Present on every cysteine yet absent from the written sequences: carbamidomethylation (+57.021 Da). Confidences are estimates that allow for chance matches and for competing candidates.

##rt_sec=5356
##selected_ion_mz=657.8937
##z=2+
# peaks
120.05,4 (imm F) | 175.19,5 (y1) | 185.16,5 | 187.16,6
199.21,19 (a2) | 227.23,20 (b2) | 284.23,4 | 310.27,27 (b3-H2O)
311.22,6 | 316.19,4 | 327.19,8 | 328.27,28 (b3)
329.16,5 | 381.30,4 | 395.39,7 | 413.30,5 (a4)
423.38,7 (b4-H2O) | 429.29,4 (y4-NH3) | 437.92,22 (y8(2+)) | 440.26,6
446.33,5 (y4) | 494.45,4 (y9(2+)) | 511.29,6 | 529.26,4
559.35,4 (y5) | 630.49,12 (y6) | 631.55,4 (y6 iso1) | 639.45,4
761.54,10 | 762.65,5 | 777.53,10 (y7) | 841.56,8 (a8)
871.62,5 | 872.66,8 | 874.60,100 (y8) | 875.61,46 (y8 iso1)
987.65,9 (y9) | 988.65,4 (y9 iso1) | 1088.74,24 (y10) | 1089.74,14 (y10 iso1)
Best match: LLTLPFAIAAER
Confidence: 0.99
Mods: none | Precursor error: +1.6 ppm | Explained intensity: 80% | Backbone bonds with an ion: 8 of 11 | Protein: 60 kDa inner membrane protein (TGME49_312430, S8EUG5) | Location: 353-364 | Protein's organism: Toxoplasma gondii | Measured neutral mass: 1313.773 Da

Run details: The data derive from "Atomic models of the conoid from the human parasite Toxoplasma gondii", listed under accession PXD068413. Source organism: Toxoplasma gondii. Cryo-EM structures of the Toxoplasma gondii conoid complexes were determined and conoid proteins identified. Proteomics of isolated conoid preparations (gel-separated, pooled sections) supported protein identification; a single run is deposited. Peptides were produced with trypsin as the protease. Source instrument: Orbitrap Eclipse. Low-resolution MS/MS; allow 0.5 m/z on fragment masses.